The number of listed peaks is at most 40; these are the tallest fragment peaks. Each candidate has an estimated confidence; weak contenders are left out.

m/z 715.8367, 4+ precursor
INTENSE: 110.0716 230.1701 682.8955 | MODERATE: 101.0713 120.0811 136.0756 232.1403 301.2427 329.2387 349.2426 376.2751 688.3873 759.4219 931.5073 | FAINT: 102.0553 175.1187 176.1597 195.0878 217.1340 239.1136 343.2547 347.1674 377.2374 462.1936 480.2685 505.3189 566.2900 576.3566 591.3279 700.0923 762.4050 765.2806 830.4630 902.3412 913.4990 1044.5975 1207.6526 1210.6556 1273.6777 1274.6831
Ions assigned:
110.0716: imm(H)
230.1701: cleaved tag
232.1403: y(2)
329.2387: b(1)
688.3873: b(4)
931.5073: b(7)
101.0713: imm(Q)
120.0811: imm(F)
301.2427: a(1)
759.4219: b(5)
765.2806: y(7)
1044.5975: b(8)
175.1187: y(1)
830.4630: b(6)
347.1674: y(3)
913.4990: b(7)-H2O
462.1936: y(4)
902.3412: y(8)
762.4050: b(13)-H2O^2
239.1136: internal-HT
591.3279: b(9)^2
195.0878: internal-HG
Candidate peptides:
#1 (tmt)-VPFDAATLHTSTAM(ox)AAQHGMDDDGR: 99%
PTMs: a TMT 6/10/11-plex tag on the N-terminus and oxidation on M14
Calculated monoisotopic mass: 2859.3119 Da
Error: +2.0 ppm
Matched intensity: 63%
Neutral mass: 2859.318 Da

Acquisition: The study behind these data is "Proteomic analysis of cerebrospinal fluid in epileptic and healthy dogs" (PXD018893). The sample is from Canis lupus familiaris. Sample conditions: material: cerebrospinal fluid. Proteolytic enzyme: trypsin. The mass spectrometer was Q Exactive Plus.